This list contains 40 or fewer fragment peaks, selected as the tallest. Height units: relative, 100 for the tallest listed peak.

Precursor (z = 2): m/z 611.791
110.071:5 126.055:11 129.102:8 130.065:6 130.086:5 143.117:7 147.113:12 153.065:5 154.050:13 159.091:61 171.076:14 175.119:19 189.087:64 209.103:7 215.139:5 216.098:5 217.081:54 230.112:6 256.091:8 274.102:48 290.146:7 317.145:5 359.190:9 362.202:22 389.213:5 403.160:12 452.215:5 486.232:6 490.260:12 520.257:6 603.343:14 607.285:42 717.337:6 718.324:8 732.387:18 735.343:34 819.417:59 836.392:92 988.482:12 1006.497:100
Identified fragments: 175.119 is y(1) | 189.087 is a(2) | 215.139 is internal LT | 216.098 is internal QS | 217.081 is b(2) | 230.112 is internal TQ | 256.091 is b(3)-H2O | 274.102 is b(3) | 290.146 is y(2) | 317.145 is internal TQS | 389.213 is y(3) | 520.257 is y(4) | 607.285 is y(5) | 717.337 is y(6)-H2O | 718.324 is y(6)-NH3 | 735.343 is y(6) | 836.392 is y(7) | 988.482 is y(9)-H2O | 1006.497 is y(9)
Call: SEGLTQSMVDR (confident, 99%)
Mods: none | Intensity explained: 63% | Cleavages seen: 9 of 10 | Order not shown by the fragments: S1-E2

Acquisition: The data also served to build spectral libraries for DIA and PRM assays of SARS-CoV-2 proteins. Protein cleavage by trypsin. MS instrument: Orbitrap Fusion Lumos.